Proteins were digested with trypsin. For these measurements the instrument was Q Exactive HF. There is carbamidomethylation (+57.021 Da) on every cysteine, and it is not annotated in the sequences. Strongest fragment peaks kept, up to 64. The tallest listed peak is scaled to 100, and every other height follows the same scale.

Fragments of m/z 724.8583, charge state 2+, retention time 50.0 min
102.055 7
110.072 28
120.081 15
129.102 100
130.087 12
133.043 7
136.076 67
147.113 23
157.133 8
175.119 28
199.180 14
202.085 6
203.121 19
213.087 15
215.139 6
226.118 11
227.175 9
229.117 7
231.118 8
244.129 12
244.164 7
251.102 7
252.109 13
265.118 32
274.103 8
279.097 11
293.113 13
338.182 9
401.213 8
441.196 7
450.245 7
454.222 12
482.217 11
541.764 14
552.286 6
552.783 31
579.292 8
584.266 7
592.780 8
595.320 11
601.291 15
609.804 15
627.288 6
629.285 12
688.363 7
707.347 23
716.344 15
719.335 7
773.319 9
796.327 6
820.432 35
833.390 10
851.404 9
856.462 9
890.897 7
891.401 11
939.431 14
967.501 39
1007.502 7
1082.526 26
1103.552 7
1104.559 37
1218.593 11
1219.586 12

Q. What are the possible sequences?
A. MVNHFIQEFQR
Est. probability: 0.99
Competing matches: none

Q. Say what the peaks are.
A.
immonium E: 102.055
immonium H: 110.072
immonium F: 120.081
y1: 175.119
a2: 203.121
b2: 231.118
y3: 450.245
a4: 454.222
b4: 482.217
y8++: 552.783
y4: 579.292
y9-NH3++: 601.291
y9++: 609.804
b5: 629.285
y5: 707.347
precursor-NH3++: 716.344
y6: 820.432
y7: 967.501
y8: 1104.559
y9: 1218.593
y9 M+1: 1219.586

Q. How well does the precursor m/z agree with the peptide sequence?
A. The theoretical value, m/z 724.8588, yields a relative error of -0.7 ppm.